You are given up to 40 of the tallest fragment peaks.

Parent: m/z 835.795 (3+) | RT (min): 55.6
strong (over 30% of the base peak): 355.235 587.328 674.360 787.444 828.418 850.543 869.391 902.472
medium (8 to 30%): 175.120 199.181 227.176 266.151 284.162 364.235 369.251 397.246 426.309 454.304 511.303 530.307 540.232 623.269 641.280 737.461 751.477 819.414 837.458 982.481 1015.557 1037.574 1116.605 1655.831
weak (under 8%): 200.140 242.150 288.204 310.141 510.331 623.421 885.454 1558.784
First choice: LLQVPSVLPPDTETLDLSGNQLR [secure, 99%]
Mods: none; Chemical formula: C110H185N29O37; Theoretical neutral mass: 2504.3486 Da; Share of listed intensity explained: 82%; Backbone bonds with an ion: 15 of 22; Source protein: Transforming growth factor beta activator LRRC32 (LRRC32, Q14392); Residues: 40-62; Stretches of unproven order: P5-V7, P10-E13, N20-Q21
Annotated peaks:
m/z 175.120: y1
m/z 288.204: y2
m/z 530.307: y4
m/z 587.328: y5
m/z 674.360: y6
m/z 787.444: y7
m/z 902.472: y8
m/z 1015.557: y9
m/z 1116.605: y10
m/z 1558.784: y14
m/z 1655.831: y15
m/z 828.418: y15(2+)
m/z 227.176: b2
m/z 355.235: b3
m/z 454.304: b4
m/z 737.461: b7
m/z 850.543: b8
m/z 885.454: y8-17
m/z 819.414: y15-18(2+)
m/z 199.181: a2
m/z 426.309: a4
m/z 242.150: int LQ
m/z 266.151: int VPS-18
m/z 284.162: int VPS
m/z 310.141: int PPD
m/z 397.246: int PSVL
m/z 540.232: int PPDTE
m/z 641.280: int PPDTET

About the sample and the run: The biological source of the sample is Homo sapiens. Fragmentation technique: HCD.